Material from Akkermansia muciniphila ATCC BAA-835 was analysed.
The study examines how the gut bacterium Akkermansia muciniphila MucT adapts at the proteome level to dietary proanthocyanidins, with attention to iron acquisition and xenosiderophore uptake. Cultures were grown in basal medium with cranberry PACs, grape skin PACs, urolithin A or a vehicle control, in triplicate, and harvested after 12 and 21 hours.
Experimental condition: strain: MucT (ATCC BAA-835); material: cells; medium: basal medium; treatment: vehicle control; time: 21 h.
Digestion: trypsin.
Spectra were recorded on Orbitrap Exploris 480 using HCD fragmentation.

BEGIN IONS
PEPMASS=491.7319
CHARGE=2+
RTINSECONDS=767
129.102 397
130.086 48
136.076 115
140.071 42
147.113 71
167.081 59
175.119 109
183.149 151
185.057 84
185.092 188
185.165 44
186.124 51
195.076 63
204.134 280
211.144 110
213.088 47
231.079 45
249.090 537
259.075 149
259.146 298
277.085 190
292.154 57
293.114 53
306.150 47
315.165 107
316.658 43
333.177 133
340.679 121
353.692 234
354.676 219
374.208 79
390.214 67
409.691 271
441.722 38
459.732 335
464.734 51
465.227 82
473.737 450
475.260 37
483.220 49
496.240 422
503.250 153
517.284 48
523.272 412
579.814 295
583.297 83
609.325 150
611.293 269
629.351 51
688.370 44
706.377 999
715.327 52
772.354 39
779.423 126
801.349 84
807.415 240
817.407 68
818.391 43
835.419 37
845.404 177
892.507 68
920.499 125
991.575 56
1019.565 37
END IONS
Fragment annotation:
m/z 147.113: y1
m/z 204.134: y2
m/z 333.177: y3
m/z 496.240: y4
m/z 609.325: y5
m/z 706.377: y6
m/z 353.692: y6++
m/z 835.419: y7
m/z 277.085: b2
m/z 129.102: y1-H2O
m/z 130.086: y1-NH3
m/z 186.124: y2-H2O
m/z 315.165: y3-H2O
m/z 688.370: y6-H2O
m/z 817.407: y7-H2O
m/z 818.391: y7-NH3
m/z 213.088: b2-CH4SO
m/z 259.075: b2-H2O
m/z 715.327: b6-CH4SO
m/z 772.354: b7-CH4SO
m/z 249.090: a2
m/z 459.732: parent-CH4SO++
m/z 483.220: parent-NH3++
m/z 374.208: int. PIY
m/z 503.250: int. EPIY
m/z 136.076: imm. Y
Peptide call: M(+15.99)EPIYEGK
ID confidence: very high
Close rivals: none
Modified residues: oxidation on M1; Formula: C43H67N9O15S; Share of listed intensity explained: 50%; Species: Akkermansia muciniphila
Probable second peptide in the scan: YYRGAPVLVKGEDGRER, 4+, precursor 492.01. Ions: y1 175.119, y4 517.284, b5 611.293, b7 807.415, b8 920.499, b9 1019.565